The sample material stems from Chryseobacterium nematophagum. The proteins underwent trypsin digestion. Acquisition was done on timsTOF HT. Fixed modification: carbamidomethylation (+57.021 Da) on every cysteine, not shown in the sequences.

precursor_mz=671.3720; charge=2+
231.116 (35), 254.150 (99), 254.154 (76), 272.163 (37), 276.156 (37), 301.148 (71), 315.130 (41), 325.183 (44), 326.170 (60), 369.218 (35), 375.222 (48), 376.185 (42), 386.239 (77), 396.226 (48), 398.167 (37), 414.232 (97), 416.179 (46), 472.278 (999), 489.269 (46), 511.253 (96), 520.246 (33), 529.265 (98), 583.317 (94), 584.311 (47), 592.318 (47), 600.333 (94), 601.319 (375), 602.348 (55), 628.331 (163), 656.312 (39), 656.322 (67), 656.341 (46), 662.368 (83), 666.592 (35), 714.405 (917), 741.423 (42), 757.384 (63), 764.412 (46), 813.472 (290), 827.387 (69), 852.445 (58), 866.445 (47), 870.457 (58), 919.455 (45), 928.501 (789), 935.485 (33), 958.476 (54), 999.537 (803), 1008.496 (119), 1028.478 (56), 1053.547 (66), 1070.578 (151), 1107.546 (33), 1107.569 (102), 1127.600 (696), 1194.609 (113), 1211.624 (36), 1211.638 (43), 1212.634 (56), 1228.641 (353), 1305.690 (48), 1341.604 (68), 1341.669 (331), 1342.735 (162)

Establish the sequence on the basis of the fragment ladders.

The neutral mass of the precursor (m/z 671.3720, 2+) is 1340.729 Da.

y series | from C-terminus | start H2O + H+ (19.018):
y2 276.156: +257.138 = a gap that may be E + K, or R + T (this step gives no order)
y3 375.222: +99.066 = V
y4 472.278: +97.056 = P
y5 601.319: +129.041 = E
y6 714.405: +113.086 = L/I
y7 813.472: +99.067 = V
y8 928.501: +115.029 = D
y9 999.537: +71.036 = A
y10 1070.578: +71.041 = A
y11 1127.600: +57.022 = G
y12 1228.641: +101.041 = T
Delta (MH+ - last y): 113.10 = L/I

Beginning at a proton (1.007), read the b ions from the N-terminus:
b(n) 272.163: +271.156 = unidentified residues
b(n) 414.232: +142.069 = a mass that would fit A + A
b(n) 529.265: +115.033 = D
b(n) 628.331: +99.066 = V
b(n) 741.423: +113.092 = L/I
b(n) 870.457: +129.034 = E

Combined: LTGAADVLEPV[gap 257.138]. These steps give only the mass of each gap. Read L as L or I.

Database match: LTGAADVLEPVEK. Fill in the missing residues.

EK weighs 257.138, for the gap of 257.138.
Total: 1340.719 Da calculated, 1340.729 Da from the precursor.

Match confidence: almost certain
Ions assigned: 276.156 -> y2 | 375.222 -> y3 | 472.278 -> y4 | 601.319 -> y5 | 714.405 -> y6 | 813.472 -> y7 | 928.501 -> y8 | 999.537 -> y9 | 1070.578 -> y10 | 1127.600 -> y11 | 1228.641 -> y12 | 272.163 -> b3 | 414.232 -> b5 | 529.265 -> b6 | 628.331 -> b7 | 741.423 -> b8 | 870.457 -> b9 | 583.317 -> y5-H2O | 1053.547 -> y10-NH3 | 1211.624 -> y12-NH3 | 254.150 -> b3-H2O | 325.183 -> b4-H2O | 396.226 -> b5-H2O | 511.253 -> b6-H2O | 852.445 -> b9-H2O | 386.239 -> a5 | 600.333 -> a7 | 662.368 -> prec-H2O++ | 315.130 -> internal GAAD | 326.170 -> internal EPV
Probable second peptide in the scan: AYVDQYLIDNK/2 at m/z 671.34, with 376.185 -> y3 | 489.269 -> y4 | 1008.496 -> y8 | 1107.569 -> y9